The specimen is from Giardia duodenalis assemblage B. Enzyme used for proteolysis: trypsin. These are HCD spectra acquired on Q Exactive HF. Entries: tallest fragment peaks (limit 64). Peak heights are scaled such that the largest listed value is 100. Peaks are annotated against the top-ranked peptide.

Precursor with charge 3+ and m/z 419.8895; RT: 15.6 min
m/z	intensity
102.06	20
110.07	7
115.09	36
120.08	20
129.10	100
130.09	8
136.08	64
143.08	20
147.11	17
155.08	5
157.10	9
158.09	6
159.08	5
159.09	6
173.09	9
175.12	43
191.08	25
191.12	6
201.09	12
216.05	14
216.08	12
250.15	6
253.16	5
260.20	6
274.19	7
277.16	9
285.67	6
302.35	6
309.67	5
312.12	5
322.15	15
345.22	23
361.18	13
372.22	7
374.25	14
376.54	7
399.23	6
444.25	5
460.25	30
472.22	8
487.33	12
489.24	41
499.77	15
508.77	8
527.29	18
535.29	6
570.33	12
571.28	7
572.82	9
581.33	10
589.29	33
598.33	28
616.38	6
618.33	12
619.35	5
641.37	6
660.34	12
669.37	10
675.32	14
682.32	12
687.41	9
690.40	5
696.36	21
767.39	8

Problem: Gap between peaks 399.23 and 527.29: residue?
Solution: The spacing of 128.06 matches glutamine (Q), whose residue mass is 128.06.

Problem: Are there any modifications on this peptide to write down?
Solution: None to report.

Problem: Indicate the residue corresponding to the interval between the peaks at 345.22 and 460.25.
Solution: The observed gap, 115.03, agrees with the residue mass of aspartate (D), 115.03.

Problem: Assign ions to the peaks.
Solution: 175.12 (y1), 274.19 (y2), 345.22 (y3), 460.25 (y4), 589.29 (y5), 660.34 (y6), 399.23 (b3), 527.29 (b4), 598.33 (b5), 669.37 (b6), 158.09 (y1-NH3), 571.28 (y5-H2O), 322.15 (y6-NH3^2), 253.16 (b2-NH3), 191.12 (b3-H2O^2), 570.33 (a5), 641.37 (a6), 102.06 (imm(E))

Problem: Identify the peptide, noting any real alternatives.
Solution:
* LREQAAEDAVR - secure
Looks chimeric with: LKEAEAELAKR [z=3] - 374.25 (y3), 487.33 (y4), 616.38 (y5), 687.41 (y6)